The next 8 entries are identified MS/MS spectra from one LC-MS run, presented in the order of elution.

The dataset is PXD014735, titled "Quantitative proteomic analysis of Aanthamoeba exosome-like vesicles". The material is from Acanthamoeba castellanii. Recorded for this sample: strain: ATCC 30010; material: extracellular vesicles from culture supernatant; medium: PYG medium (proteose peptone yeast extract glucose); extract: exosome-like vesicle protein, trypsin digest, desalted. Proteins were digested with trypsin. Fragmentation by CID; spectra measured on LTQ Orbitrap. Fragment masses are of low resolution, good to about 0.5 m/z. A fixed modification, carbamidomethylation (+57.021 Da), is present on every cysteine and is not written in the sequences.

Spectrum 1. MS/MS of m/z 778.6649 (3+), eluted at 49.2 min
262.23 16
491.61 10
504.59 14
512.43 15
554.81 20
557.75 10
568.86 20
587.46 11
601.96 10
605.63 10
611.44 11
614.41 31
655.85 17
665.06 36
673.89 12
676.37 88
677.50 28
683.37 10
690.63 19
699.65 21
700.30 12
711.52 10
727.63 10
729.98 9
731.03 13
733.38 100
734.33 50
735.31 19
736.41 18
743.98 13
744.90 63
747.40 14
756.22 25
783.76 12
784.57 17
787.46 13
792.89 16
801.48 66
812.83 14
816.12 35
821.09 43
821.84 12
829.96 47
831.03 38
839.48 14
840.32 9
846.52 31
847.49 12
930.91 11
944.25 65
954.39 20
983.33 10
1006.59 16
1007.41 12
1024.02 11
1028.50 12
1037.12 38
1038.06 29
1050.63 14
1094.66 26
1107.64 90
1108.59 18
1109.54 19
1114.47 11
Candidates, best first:
* DCQHGLQDCITCLGPMWDK 99%
Chemical formula: C96H148N28O32S4 | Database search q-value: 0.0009 | Stretches of unproven order: D1-Q7, P15-M16
Labelled peaks:
262.23 16 y(2)
491.61 10 unknown
504.59 14 unknown
512.43 15 unknown
554.81 20 unknown
557.75 10 b(9)++
568.86 20 unknown
587.46 11 unknown
601.96 10 unknown
605.63 10 unknown
611.44 11 unknown
614.41 31 b(10)++
655.85 17 b(11)-H2O++
665.06 36 b(11)++
673.89 12 unknown
676.37 88 y(5)
677.50 28 y(5) isotope
683.37 10 a(6)
690.63 19 unknown
699.65 21 unknown
700.30 12 unknown
711.52 10 unknown
727.63 10 unknown
729.98 9 unknown
731.03 13 unknown
733.38 100 y(6)
734.33 50 y(6) isotope
735.31 19 unknown
736.41 18 unknown
743.98 13 unknown
744.90 63 b(12)++
747.40 14 unknown
756.22 25 unknown
783.76 12 unknown
784.57 17 unknown
787.46 13 unknown
792.89 16 unknown
801.48 66 b(13)++
812.83 14 unknown
816.12 35 unknown
821.09 43 b(14)-H2O++
821.84 12 unknown
829.96 47 b(14)++
831.03 38 unknown
839.48 14 b(7)
840.32 9 b(7) isotope
846.52 31 y(7)
847.49 12 y(7) isotope
930.91 11 unknown
944.25 65 b(16)++
954.39 20 b(8)
983.33 10 unknown
1006.59 16 y(8)
1007.41 12 y(8) isotope
1024.02 11 unknown
1028.50 12 unknown
1037.12 38 b(17)++
1038.06 29 unknown
1050.63 14 unknown
1094.66 26 b(18)++
1107.64 90 y(9)
1108.59 18 y(9) isotope
1109.54 19 unknown
1114.47 11 b(9)

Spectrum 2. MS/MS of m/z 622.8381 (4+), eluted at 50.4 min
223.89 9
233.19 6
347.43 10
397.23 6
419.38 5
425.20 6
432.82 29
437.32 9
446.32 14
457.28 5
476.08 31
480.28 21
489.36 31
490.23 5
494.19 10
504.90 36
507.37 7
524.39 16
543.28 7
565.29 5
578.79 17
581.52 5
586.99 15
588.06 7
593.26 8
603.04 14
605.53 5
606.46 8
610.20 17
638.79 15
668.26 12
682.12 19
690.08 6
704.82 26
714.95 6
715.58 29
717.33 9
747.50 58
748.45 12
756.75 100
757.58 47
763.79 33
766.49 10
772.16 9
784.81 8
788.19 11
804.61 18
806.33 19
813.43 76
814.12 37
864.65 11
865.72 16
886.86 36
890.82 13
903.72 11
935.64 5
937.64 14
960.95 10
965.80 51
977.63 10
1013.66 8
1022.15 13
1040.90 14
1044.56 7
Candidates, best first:
* ALNHLDTVLPAGSHVVFTGLVDGR 90%
Chemical formula: C111H178N32O33 | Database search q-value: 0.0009 | Stretches of unproven order: A1-L9, P10-V15, V16-F17, T18-G19, V21-R24
Labelled peaks:
223.89 9 y(4)++
233.19 6 unknown
347.43 10 unknown
397.23 6 unknown
419.38 5 unknown
425.20 6 unknown
432.82 29 b(8)++ or y(8)++
437.32 9 unknown
446.32 14 y(4)
457.28 5 unknown
476.08 31 unknown
480.28 21 unknown
489.36 31 b(9)++
490.23 5 unknown
494.19 10 unknown
504.90 36 y(15)+++
507.37 7 unknown
524.39 16 unknown
543.28 7 unknown
565.29 5 unknown
578.79 17 unknown
581.52 5 unknown
586.99 15 unknown
588.06 7 unknown
593.26 8 unknown
603.04 14 unknown
605.53 5 unknown
606.46 8 unknown
610.20 17 unknown
638.79 15 unknown
668.26 12 unknown
682.12 19 unknown
690.08 6 unknown
704.82 26 b(14)-H2O++
714.95 6 unknown
715.58 29 unknown
717.33 9 y(7)
747.50 58 unknown
748.45 12 unknown
756.75 100 y(15)++
757.58 47 unknown
763.79 33 b(15)++
766.49 10 unknown
772.16 9 unknown
784.81 8 unknown
788.19 11 unknown
804.61 18 unknown
806.33 19 unknown
813.43 76 y(16)++ or b(16)++
814.12 37 unknown
864.65 11 y(8) or b(8)
865.72 16 unknown
886.86 36 b(17)++
890.82 13 unknown
903.72 11 unknown
935.64 5 unknown
937.64 14 unknown
960.95 10 unknown
965.80 51 b(19)++
977.63 10 b(9)
1013.66 8 unknown
1022.15 13 b(20)++
1040.90 14 unknown
1044.56 7 y(10)-H2O

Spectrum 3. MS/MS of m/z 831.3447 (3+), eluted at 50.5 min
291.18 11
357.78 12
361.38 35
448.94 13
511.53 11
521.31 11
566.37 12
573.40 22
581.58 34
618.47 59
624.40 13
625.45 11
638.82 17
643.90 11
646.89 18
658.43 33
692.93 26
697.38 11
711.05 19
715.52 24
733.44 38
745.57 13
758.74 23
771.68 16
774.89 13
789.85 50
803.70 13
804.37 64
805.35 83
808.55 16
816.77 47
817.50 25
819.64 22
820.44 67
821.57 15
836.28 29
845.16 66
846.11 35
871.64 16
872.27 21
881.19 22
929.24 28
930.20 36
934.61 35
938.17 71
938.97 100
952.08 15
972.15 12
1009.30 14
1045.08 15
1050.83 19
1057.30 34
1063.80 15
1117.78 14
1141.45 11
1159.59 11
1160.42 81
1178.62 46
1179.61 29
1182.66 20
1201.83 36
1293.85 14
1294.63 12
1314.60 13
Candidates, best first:
* CEDGGVWGPNQNPFNSCPDWR 99%
Chemical formula: C106H146N32O35S2 | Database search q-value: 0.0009 | Stretches of unproven order: C1-V6, P9-N10, P13-F14
Labelled peaks:
291.18 11 unknown
357.78 12 unknown
361.38 35 y(2)
448.94 13 unknown
511.53 11 unknown
521.31 11 unknown
566.37 12 unknown
573.40 22 y(4)
581.58 34 unknown
618.47 59 b(6)
624.40 13 unknown
625.45 11 unknown
638.82 17 unknown
643.90 11 unknown
646.89 18 y(10)++
658.43 33 unknown
692.93 26 unknown
697.38 11 b(13)-H2O++
711.05 19 y(11)++
715.52 24 unknown
733.44 38 y(5)
745.57 13 unknown
758.74 23 unknown
771.68 16 unknown
774.89 13 unknown
789.85 50 unknown
803.70 13 unknown
804.37 64 b(7)
805.35 83 unknown
808.55 16 unknown
816.77 47 y(13)++
817.50 25 unknown
819.64 22 unknown
820.44 67 y(6)
821.57 15 y(6) isotope
836.28 29 unknown
845.16 66 y(14)++
846.11 35 unknown
871.64 16 b(16)-H2O++
872.27 21 unknown
881.19 22 unknown
929.24 28 unknown
930.20 36 unknown
934.61 35 y(7)
938.17 71 y(15)++
938.97 100 unknown
952.08 15 unknown
972.15 12 unknown
1009.30 14 b(18)++
1045.08 15 unknown
1050.83 19 unknown
1057.30 34 unknown
1063.80 15 unknown
1117.78 14 unknown
1141.45 11 unknown
1159.59 11 b(20)++
1160.42 81 unknown
1178.62 46 y(9)
1179.61 29 y(9) isotope
1182.66 20 unknown
1201.83 36 unknown
1293.85 14 unknown
1294.63 12 unknown
1314.60 13 b(12)

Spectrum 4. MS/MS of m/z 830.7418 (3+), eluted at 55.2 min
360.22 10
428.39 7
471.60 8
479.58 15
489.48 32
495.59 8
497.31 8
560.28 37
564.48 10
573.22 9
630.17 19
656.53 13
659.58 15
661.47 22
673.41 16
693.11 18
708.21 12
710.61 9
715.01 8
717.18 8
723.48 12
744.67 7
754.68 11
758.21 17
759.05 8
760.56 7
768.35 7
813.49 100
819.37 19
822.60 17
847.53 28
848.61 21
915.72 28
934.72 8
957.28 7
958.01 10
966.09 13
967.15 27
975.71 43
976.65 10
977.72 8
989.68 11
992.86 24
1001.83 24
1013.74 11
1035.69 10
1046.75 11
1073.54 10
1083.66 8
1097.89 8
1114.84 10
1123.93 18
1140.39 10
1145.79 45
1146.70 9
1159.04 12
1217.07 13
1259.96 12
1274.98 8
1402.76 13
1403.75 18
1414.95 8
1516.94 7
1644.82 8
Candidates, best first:
* VLGCDGSGTAAGVISGIQWTAENAR 90%
Chemical formula: C104H168N32O37S | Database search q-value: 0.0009 | Stretches of unproven order: V1-A11, V13-I14, Q18-W19, N23-A24
Labelled peaks:
360.22 10 y(3)
428.39 7 unknown
471.60 8 y(4)-H2O
479.58 15 unknown
489.48 32 y(4)
495.59 8 unknown
497.31 8 unknown
560.28 37 y(5)
564.48 10 unknown
573.22 9 unknown
630.17 19 b(14)++
656.53 13 unknown
659.58 15 unknown
661.47 22 y(6)
673.41 16 b(15)++ or y(12)++
693.11 18 b(16)-H2O++
708.21 12 unknown
710.61 9 unknown
715.01 8 unknown
717.18 8 unknown
723.48 12 unknown
744.67 7 unknown
754.68 11 unknown
758.21 17 unknown
759.05 8 unknown
760.56 7 unknown
768.35 7 unknown
813.49 100 b(18)-H2O++ or y(16)-H2O++
819.37 19 unknown
822.60 17 y(16)++ or b(18)++
847.53 28 y(7) or b(9)
848.61 21 unknown
915.72 28 b(19)++
934.72 8 unknown
957.28 7 b(20)-H2O++
958.01 10 unknown
966.09 13 b(20)++
967.15 27 unknown
975.71 43 y(8)
976.65 10 y(8) isotope
977.72 8 unknown
989.68 11 b(11)
992.86 24 b(21)-H2O++
1001.83 24 b(21)++
1013.74 11 unknown
1035.69 10 unknown
1046.75 11 b(12)
1073.54 10 unknown
1083.66 8 unknown
1097.89 8 unknown
1114.84 10 unknown
1123.93 18 unknown
1140.39 10 unknown
1145.79 45 y(10)
1146.70 9 y(10) isotope
1159.04 12 b(24)++
1217.07 13 unknown
1259.96 12 unknown
1274.98 8 unknown
1402.76 13 b(16)
1403.75 18 unknown
1414.95 8 unknown
1516.94 7 unknown
1644.82 8 unknown

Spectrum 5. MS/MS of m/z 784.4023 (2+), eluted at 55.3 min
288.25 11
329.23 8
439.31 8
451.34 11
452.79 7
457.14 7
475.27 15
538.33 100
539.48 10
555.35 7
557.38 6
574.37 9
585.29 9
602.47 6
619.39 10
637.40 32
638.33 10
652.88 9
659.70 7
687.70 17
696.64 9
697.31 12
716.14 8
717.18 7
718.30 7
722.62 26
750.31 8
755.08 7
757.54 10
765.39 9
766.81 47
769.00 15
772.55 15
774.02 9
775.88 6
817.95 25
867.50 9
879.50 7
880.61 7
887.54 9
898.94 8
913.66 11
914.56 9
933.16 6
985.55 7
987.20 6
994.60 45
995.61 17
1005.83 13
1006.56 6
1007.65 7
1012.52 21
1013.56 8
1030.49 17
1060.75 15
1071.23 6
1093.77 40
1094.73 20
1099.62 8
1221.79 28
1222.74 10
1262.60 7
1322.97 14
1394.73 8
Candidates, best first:
* SASTQVDELVSYLR 99%
Chemical formula: C67H110N18O25 | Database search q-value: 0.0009 | Stretches of unproven order: S1-T4, E8-L9, L13-R14
Labelled peaks:
288.25 11 y(2)
329.23 8 b(4)-H2O
439.31 8 unknown
451.34 11 y(3)
452.79 7 unknown
457.14 7 b(5)-H2O
475.27 15 b(5)
538.33 100 y(4)
539.48 10 y(4) isotope
555.35 7 unknown
557.38 6 b(6)-NH3
574.37 9 b(6)
585.29 9 unknown
602.47 6 y(10)-H2O++
619.39 10 y(5)-H2O
637.40 32 y(5)
638.33 10 y(5) isotope
652.88 9 y(11)-H2O++
659.70 7 unknown
687.70 17 unknown
696.64 9 unknown
697.31 12 unknown
716.14 8 unknown
717.18 7 unknown
718.30 7 unknown
722.62 26 unknown
750.31 8 unknown
755.08 7 unknown
757.54 10 unknown
765.39 9 unknown
766.81 47 unknown
769.00 15 unknown
772.55 15 unknown
774.02 9 unknown
775.88 6 unknown
817.95 25 unknown
867.50 9 unknown
879.50 7 y(7)
880.61 7 unknown
887.54 9 unknown
898.94 8 unknown
913.66 11 unknown
914.56 9 unknown
933.16 6 unknown
985.55 7 unknown
987.20 6 unknown
994.60 45 y(8)
995.61 17 y(8) isotope
1005.83 13 unknown
1006.56 6 unknown
1007.65 7 unknown
1012.52 21 b(10)-H2O
1013.56 8 unknown
1030.49 17 b(10)
1060.75 15 unknown
1071.23 6 unknown
1093.77 40 y(9)
1094.73 20 y(9) isotope
1099.62 8 b(11)-H2O
1221.79 28 y(10)
1222.74 10 y(10) isotope
1262.60 7 b(12)-H2O
1322.97 14 unknown
1394.73 8 unknown

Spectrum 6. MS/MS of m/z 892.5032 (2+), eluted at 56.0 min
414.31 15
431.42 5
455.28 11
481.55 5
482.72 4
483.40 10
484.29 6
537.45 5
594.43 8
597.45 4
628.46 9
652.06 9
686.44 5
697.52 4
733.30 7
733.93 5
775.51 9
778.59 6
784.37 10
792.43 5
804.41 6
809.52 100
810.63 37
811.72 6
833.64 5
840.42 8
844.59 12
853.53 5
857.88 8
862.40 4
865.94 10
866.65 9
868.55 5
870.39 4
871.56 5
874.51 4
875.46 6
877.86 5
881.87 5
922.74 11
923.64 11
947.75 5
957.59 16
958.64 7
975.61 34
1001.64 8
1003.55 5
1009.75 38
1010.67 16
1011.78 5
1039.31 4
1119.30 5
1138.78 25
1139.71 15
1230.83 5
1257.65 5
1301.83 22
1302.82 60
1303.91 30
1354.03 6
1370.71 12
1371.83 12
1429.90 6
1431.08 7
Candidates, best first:
* IGLAGAYESLPANLPGLK 99%
Chemical formula: C82H134N20O24 | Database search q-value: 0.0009 | Stretches of unproven order: I1-A4, G5-A6, P11-N13, P15-K18
Labelled peaks:
414.31 15 y(4)
431.42 5 unknown
455.28 11 unknown
481.55 5 unknown
482.72 4 unknown
483.40 10 b(6)
484.29 6 unknown
537.45 5 unknown
594.43 8 unknown
597.45 4 unknown
628.46 9 b(7)-H2O
652.06 9 unknown
686.44 5 unknown
697.52 4 unknown
733.30 7 unknown
733.93 5 unknown
775.51 9 b(8)
778.59 6 unknown
784.37 10 unknown
792.43 5 unknown
804.41 6 unknown
809.52 100 y(8)
810.63 37 y(8) isotope
811.72 6 unknown
833.64 5 unknown
840.42 8 unknown
844.59 12 b(9)-H2O
853.53 5 unknown
857.88 8 unknown
862.40 4 b(9)
865.94 10 unknown
866.65 9 unknown
868.55 5 unknown
870.39 4 unknown
871.56 5 unknown
874.51 4 unknown
875.46 6 unknown
877.86 5 unknown
881.87 5 unknown
922.74 11 y(9)
923.64 11 unknown
947.75 5 unknown
957.59 16 b(10)-H2O
958.64 7 b(10)-H2O isotope
975.61 34 b(10)
1001.64 8 unknown
1003.55 5 unknown
1009.75 38 y(10)
1010.67 16 y(10) isotope
1011.78 5 unknown
1039.31 4 unknown
1119.30 5 unknown
1138.78 25 y(11)
1139.71 15 y(11) isotope
1230.83 5 unknown
1257.65 5 b(13)
1301.83 22 y(12)
1302.82 60 unknown
1303.91 30 unknown
1354.03 6 unknown
1370.71 12 b(14)
1371.83 12 b(14) isotope
1429.90 6 y(14)
1431.08 7 unknown

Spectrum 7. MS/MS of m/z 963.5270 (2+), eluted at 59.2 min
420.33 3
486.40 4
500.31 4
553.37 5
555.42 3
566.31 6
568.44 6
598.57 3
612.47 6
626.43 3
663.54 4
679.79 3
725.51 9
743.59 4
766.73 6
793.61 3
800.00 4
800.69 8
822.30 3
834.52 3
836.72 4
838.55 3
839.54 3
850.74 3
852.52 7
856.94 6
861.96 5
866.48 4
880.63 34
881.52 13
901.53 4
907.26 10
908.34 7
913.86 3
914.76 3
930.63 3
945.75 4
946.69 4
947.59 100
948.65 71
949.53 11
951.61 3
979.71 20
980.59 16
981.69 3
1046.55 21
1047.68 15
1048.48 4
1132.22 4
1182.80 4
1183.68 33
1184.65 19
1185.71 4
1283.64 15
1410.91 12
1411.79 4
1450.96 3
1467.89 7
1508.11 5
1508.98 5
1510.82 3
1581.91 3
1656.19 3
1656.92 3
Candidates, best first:
* ITIMGGAVHVPGNLFFPR 99%
Chemical formula: C90H140N24O21S | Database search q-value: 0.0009 | Stretches of unproven order: T2-I3, G6-V8, P11-G12, N13-L14, F15-R18
Labelled peaks:
420.33 3 unknown
486.40 4 unknown
500.31 4 unknown
553.37 5 unknown
555.42 3 b(6)-H2O
566.31 6 y(4)
568.44 6 unknown
598.57 3 unknown
612.47 6 unknown
626.43 3 b(7)-H2O
663.54 4 unknown
679.79 3 unknown
725.51 9 b(8)-H2O
743.59 4 b(8)
766.73 6 unknown
793.61 3 y(6)
800.00 4 y(15)++
800.69 8 unknown
822.30 3 unknown
834.52 3 unknown
836.72 4 unknown
838.55 3 unknown
839.54 3 unknown
850.74 3 unknown
852.52 7 a(9)
856.94 6 unknown
861.96 5 unknown
866.48 4 unknown
880.63 34 b(9)
881.52 13 b(9) isotope
901.53 4 unknown
907.26 10 y(17)++
908.34 7 unknown
913.86 3 unknown
914.76 3 unknown
930.63 3 y(8)-NH3
945.75 4 unknown
946.69 4 unknown
947.59 100 y(8)
948.65 71 y(8) isotope
949.53 11 unknown
951.61 3 a(10)
979.71 20 b(10)
980.59 16 b(10) isotope
981.69 3 unknown
1046.55 21 y(9)
1047.68 15 y(9) isotope
1048.48 4 unknown
1132.22 4 unknown
1182.80 4 unknown
1183.68 33 y(10)
1184.65 19 y(10) isotope
1185.71 4 unknown
1283.64 15 unknown
1410.91 12 y(13)
1411.79 4 y(13) isotope
1450.96 3 y(14)-NH3
1467.89 7 y(14)
1508.11 5 unknown
1508.98 5 unknown
1510.82 3 unknown
1581.91 3 y(15)-NH3
1656.19 3 unknown
1656.92 3 unknown

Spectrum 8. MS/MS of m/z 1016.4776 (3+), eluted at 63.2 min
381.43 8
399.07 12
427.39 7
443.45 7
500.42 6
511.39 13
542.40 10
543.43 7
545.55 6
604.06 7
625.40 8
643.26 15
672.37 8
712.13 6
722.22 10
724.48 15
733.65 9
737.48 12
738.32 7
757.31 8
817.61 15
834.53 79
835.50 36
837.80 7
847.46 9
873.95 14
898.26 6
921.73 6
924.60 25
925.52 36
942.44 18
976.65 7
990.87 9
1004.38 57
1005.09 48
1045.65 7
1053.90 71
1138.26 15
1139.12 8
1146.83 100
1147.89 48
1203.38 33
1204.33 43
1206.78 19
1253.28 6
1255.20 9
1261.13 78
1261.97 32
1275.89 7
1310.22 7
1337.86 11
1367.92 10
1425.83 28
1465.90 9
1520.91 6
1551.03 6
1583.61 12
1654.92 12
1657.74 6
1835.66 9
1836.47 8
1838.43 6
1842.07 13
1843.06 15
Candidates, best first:
* TPDDVDLWVGQELDEEWWPNTHIPR 90%
Chemical formula: C138H195N35O44 | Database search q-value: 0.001 | Stretches of unproven order: T1-D3, V5-D6, G10-D14, N20-R25
Labelled peaks:
381.43 8 unknown
399.07 12 unknown
427.39 7 unknown
443.45 7 unknown
500.42 6 a(5)
511.39 13 unknown
542.40 10 unknown
543.43 7 unknown
545.55 6 unknown
604.06 7 y(9)++
625.40 8 b(6)-H2O
643.26 15 b(6)
672.37 8 unknown
712.13 6 unknown
722.22 10 unknown
724.48 15 unknown
733.65 9 unknown
737.48 12 y(6)
738.32 7 unknown
757.31 8 unknown
817.61 15 y(7)-NH3
834.53 79 y(7)
835.50 36 y(7) isotope
837.80 7 unknown
847.46 9 unknown
873.95 14 y(21)+++
898.26 6 unknown
921.73 6 b(16)++
924.60 25 b(8)-H2O
925.52 36 unknown
942.44 18 b(8)
976.65 7 unknown
990.87 9 unknown
1004.38 57 y(16)++
1005.09 48 unknown
1045.65 7 unknown
1053.90 71 y(17)++
1138.26 15 unknown
1139.12 8 unknown
1146.83 100 y(18)++
1147.89 48 unknown
1203.38 33 y(19)++
1204.33 43 b(20)-H2O++
1206.78 19 y(9)
1253.28 6 unknown
1255.20 9 unknown
1261.13 78 unknown
1261.97 32 unknown
1275.89 7 unknown
1310.22 7 y(21)++
1337.86 11 unknown
1367.92 10 y(22)++
1425.83 28 unknown
1465.90 9 unknown
1520.91 6 unknown
1551.03 6 unknown
1583.61 12 b(14)
1654.92 12 unknown
1657.74 6 unknown
1835.66 9 unknown
1836.47 8 unknown
1838.43 6 unknown
1842.07 13 b(16)
1843.06 15 b(16) isotope